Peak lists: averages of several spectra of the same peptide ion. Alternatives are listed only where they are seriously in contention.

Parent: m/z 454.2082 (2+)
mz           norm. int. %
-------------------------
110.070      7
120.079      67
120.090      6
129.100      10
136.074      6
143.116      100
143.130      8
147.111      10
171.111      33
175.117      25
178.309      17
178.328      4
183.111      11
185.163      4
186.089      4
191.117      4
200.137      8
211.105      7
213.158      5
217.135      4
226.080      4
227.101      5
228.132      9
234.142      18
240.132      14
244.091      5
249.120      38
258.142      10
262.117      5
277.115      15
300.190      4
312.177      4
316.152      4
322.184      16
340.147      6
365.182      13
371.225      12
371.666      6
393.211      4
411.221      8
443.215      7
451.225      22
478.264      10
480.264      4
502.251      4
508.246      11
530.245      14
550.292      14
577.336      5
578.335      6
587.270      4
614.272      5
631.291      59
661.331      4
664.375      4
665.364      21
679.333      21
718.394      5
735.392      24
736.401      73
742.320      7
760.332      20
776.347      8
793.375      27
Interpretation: FETSMHR
Confidence: 99%
PTMs: none; Molecular formula: C38H58N12O12S; Matched intensity: 30%; From protein: Aspartate carbamoyltransferase catalytic subunit (pyrB, P0A786); Position in protein: 60-66; Order taken from the database: none
Assigned peaks: 110.070: Imm-H, 120.079: Imm-F, 175.117: y1, 249.120: a2, 277.115: b2, 312.177: y2, 316.152: y5++, 371.666: y6-H2O++, 443.215: y3, 530.245: y4, 614.272: y5-NH3, 631.291: y5, 742.320: y6-H2O, 760.332: y6

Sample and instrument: Derived from Escherichia coli. Fragmented using HCD.